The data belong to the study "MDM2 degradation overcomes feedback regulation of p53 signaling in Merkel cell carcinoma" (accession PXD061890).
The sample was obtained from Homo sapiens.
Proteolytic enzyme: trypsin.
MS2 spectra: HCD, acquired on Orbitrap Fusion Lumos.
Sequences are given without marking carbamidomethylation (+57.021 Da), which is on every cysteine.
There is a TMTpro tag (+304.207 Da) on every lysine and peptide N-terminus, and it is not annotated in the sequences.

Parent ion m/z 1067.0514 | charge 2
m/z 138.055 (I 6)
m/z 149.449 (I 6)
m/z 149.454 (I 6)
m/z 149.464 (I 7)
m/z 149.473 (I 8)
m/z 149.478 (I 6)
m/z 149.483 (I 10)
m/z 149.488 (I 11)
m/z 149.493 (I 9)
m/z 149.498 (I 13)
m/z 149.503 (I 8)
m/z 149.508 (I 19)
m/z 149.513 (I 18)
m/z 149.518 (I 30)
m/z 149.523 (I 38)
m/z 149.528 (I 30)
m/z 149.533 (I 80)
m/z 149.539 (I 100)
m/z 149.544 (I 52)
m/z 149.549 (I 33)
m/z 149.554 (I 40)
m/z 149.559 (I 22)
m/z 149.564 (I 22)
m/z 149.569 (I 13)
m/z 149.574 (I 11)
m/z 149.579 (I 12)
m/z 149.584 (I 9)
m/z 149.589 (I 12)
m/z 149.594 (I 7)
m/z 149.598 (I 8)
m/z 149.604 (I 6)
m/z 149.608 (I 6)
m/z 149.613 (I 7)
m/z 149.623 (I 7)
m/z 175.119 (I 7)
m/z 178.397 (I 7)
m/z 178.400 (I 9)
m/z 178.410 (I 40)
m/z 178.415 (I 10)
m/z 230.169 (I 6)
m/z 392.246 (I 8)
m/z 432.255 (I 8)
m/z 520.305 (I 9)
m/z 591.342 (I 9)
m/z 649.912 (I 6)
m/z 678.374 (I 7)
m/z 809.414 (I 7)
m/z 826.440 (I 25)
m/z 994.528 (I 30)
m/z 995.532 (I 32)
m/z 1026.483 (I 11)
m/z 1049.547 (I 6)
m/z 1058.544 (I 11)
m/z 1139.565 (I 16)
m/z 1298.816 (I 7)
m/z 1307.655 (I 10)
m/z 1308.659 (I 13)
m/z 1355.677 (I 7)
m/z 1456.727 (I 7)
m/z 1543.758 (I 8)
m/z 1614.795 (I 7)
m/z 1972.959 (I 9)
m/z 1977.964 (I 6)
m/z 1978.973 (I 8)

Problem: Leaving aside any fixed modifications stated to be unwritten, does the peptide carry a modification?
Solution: None to report.

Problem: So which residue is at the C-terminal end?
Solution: Arginine, symbol R.

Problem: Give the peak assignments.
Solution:
mz,ion
175.119,y1
432.255,y4
826.440,y8
994.528,y10
392.246,b1
520.305,b2
591.342,b3
678.374,b4
1026.483,b7
1139.565,b8
1307.655,b10
809.414,y8-NH3
1058.544,p-NH3++
995.532,y10 M+1
1308.659,b10 M+1

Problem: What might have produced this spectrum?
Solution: {"SQASTSCLPAPPAESVAR": "confident"}

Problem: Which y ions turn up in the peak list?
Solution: y1, y4, y8 and y10.

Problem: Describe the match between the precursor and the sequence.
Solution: Theoretical m/z 1067.0501; mass error +1.2 ppm.

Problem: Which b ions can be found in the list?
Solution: b1, b2, b3, b4, b7, b8 and b10.

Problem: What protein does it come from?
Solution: Amyloid beta precursor protein binding family B member 1 (APBB1, O00213), residues 666 to 683.